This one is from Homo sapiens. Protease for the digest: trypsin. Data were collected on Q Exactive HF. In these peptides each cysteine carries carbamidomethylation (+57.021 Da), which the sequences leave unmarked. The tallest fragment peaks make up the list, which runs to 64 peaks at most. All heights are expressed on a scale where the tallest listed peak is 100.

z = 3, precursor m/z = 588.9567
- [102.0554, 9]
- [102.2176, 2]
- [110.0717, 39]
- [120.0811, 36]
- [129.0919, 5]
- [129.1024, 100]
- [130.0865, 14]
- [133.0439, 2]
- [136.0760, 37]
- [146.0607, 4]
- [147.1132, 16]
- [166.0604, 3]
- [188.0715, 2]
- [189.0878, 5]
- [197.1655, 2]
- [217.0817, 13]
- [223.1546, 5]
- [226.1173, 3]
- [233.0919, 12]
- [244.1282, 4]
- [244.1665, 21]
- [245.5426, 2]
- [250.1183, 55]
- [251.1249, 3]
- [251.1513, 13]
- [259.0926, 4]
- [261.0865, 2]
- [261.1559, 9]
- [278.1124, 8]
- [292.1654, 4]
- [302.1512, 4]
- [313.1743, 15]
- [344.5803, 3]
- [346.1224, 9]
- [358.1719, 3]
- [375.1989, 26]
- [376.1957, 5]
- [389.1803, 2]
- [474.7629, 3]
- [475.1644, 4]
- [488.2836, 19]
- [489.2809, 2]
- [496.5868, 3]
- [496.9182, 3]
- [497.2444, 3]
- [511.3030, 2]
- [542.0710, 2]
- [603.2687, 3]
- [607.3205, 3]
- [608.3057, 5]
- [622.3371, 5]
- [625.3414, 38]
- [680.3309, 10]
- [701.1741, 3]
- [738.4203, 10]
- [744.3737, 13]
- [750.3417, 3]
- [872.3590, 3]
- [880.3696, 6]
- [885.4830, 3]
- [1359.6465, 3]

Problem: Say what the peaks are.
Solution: 147.1132 y1; 261.1559 y2; 375.1989 y3; 488.2836 y4; 625.3414 y5; 313.1743 y5²⁺; 738.4203 y6; 885.4830 y7; 1359.6465 y11; 680.3309 y11²⁺; 744.3737 y12²⁺; 496.5868 y12³⁺; 278.1124 b2; 880.3696 b7; 129.1024 y1-H2O; 130.0865 y1-NH3; 244.1282 y2-NH3; 358.1719 y3-NH3; 608.3057 y5-NH3; 261.0865 b2-NH3; 389.1803 b3-NH3; 250.1183 a2; 189.0878 internal SE-CO; 217.0817 internal SE; 223.1546 internal IH-CO; 251.1513 internal IH; 259.0926 internal EE; 292.1654 internal YK; 346.1224 internal SEE; 475.1644 internal SEEE; 511.3030 internal FIHI; 102.0554 imm. E; 110.0717 imm. H; 120.0811 imm. F; 136.0760 imm. Y; 496.9182 y12³⁺ 13C

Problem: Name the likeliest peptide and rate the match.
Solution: NYKSEEEFIHINNK
Confidence in the match: 0.99